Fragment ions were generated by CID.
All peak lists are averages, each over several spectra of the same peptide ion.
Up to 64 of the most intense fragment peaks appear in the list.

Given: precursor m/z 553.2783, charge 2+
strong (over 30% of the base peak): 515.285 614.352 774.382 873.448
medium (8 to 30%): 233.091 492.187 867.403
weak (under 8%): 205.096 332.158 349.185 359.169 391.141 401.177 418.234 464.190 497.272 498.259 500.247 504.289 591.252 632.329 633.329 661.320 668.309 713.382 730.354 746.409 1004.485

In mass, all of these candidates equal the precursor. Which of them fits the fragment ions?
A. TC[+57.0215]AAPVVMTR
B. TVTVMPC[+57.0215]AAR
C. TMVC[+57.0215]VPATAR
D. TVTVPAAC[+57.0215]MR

Choose C, TMVC[+57.0215]VPATAR.

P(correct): 99%
Fragment matches:
- a2, 205.096
- b2, 233.091
- b3, 332.158
- internal VC[+57.0215]V, 359.169
- internal MVC[+57.0215], 391.141
- y4, 418.234
- a4, 464.190
- b4, 492.187
- y5-H2O, 497.272
- y5-NH3, 498.259
- y5, 515.285
- b5, 591.252
- y6, 614.352
- y7, 774.382
- y8, 873.448
- y9, 1004.485